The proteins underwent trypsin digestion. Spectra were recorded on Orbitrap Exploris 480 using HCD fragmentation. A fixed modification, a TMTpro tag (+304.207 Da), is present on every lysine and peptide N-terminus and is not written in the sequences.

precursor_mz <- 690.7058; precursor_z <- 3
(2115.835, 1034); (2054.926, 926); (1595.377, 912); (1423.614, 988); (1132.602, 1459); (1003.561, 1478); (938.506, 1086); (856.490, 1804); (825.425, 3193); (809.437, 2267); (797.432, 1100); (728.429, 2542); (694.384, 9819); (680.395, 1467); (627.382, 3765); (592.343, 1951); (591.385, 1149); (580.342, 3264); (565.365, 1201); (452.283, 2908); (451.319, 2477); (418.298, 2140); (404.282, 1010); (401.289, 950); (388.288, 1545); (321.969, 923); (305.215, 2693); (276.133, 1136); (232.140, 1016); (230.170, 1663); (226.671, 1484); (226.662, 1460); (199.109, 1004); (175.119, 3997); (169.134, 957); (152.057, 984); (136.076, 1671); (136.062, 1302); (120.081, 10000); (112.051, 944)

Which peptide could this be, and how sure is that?
FQNMLEFQTPELLR
Conf.: very high, 99%

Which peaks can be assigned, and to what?
imm. F (120.081), y1 (175.119), TP internal (199.109), FQ internal (276.133), cleaved tag (305.215), y3 (401.289), b1 (452.283), b2 (580.342), y5 (627.382), b3 (694.384), y6 (728.429), a4 (797.432), b4 (825.425), y7 (856.490), b5 (938.506), y8 (1003.561), y9 (1132.602)